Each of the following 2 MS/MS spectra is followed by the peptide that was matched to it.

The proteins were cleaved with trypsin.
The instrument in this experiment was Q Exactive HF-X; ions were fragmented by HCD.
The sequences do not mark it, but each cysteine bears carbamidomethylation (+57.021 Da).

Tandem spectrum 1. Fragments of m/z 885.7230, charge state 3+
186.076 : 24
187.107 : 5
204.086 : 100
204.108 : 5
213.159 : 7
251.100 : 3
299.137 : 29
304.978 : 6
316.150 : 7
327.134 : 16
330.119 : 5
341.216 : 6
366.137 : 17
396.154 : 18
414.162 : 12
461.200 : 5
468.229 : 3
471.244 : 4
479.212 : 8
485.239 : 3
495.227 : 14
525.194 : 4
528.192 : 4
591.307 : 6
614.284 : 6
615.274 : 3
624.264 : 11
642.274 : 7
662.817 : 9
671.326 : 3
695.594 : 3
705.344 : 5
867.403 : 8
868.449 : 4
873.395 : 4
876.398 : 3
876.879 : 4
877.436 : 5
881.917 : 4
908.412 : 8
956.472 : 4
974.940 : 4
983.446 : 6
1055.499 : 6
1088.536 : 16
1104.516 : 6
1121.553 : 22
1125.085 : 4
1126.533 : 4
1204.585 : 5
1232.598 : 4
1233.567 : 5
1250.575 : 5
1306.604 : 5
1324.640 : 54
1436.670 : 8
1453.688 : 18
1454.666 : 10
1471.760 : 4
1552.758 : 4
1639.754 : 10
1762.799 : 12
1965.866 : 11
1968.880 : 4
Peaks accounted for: 186.08 = HexNAc-H2O oxonium | 187.11 = SV internal | 204.09 = HexNAc oxonium | 251.10 = YS internal | 299.14 = a2 | 316.15 = SVE internal | 327.13 = b2 | 366.14 = HexHexNAc oxonium | 396.15 = b3-H2O | 414.16 = b3 | 479.21 = YSVE internal | 495.23 = b4-H2O | 528.19 = Hex2HexNAc oxonium | 591.31 = y6 | 624.26 = b5-H2O | 642.27 = b5 | 705.34 = y7 | 881.92 = Y0^2 | 983.45 = Y1^2 | 1104.52 = y11-NH3 | 1121.55 = y11 | 1232.60 = y12-H2O | 1233.57 = y12-NH3 | 1762.80 = Y0
Matches: {"YYSVEPTAFN(HexNAc2Hex3)GTSAQK": 0.90}
PTMs: an N-glycan of composition HexNAc2Hex3 on N10
Bonds covered: 5 of 15

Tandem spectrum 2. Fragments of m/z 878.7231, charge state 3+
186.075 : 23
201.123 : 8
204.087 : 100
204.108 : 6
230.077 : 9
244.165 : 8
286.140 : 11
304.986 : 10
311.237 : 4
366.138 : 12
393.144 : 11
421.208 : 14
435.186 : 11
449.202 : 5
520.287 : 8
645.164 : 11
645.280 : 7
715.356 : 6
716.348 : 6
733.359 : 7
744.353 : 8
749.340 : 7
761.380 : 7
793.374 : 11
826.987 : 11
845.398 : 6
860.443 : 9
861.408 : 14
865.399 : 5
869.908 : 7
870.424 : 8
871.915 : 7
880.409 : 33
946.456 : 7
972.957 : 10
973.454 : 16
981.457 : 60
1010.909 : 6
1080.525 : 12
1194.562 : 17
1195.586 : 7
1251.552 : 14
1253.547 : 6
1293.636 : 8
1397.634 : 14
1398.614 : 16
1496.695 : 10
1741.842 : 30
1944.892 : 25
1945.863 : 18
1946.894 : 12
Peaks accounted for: 186.08 = HexNAc-H2O oxonium | 201.12 = a2 | 204.09 = HexNAc oxonium | 286.14 = b3 | 366.14 = HexHexNAc oxonium | 421.21 = a4 | 435.19 = DGYV internal | 449.20 = b4 | 520.29 = y4 | 645.28 = b6-NH3 | 744.35 = b7-NH3 | 761.38 = b7 | 793.37 = y7 | 845.40 = b8-NH3 | 880.41 = y8 | 972.96 = Y1^2 | 973.45 = Y1^2 isotope | 981.46 = y9 | 1080.53 = y10 | 1194.56 = y11 | 1293.64 = y12 | 1496.70 = y14-NH3 | 1741.84 = Y0 | 1944.89 = Y1
Matches: {"IDGYVN(HexNAc2Hex3)VTSGSEEMLK": 0.90}
PTMs: an N-glycan of composition HexNAc2Hex3 on N6
Bonds covered: 8 of 15